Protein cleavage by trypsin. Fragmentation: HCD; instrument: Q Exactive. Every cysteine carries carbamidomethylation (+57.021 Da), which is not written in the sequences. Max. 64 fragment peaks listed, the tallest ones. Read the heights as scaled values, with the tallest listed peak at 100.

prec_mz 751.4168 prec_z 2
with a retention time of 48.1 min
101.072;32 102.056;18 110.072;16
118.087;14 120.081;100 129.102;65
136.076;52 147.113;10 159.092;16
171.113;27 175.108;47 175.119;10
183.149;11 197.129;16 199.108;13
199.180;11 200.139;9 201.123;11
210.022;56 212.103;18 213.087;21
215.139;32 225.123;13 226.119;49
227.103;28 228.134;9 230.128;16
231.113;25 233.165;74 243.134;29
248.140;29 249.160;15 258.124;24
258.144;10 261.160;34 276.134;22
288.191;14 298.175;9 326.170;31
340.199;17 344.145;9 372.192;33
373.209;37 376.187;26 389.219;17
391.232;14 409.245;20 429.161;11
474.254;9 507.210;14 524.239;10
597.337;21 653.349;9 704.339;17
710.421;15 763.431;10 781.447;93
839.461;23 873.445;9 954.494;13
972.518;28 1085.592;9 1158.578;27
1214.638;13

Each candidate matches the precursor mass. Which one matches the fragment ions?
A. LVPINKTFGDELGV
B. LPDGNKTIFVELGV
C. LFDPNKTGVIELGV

Answer: C

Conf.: confident
What each peak is: imm(F) (120.08); a2 (233.17); y2 (175.11); b2 (261.16); b9 (972.52); b3 (376.19); internal PNKTGV (597.34); imm(E) (102.06); internal PNK (340.20); y1 (118.09); y3 (288.19); b11 (1214.64); b9-H2O (954.49); internal TGV (258.14); b8 (873.45); b10 (1085.59)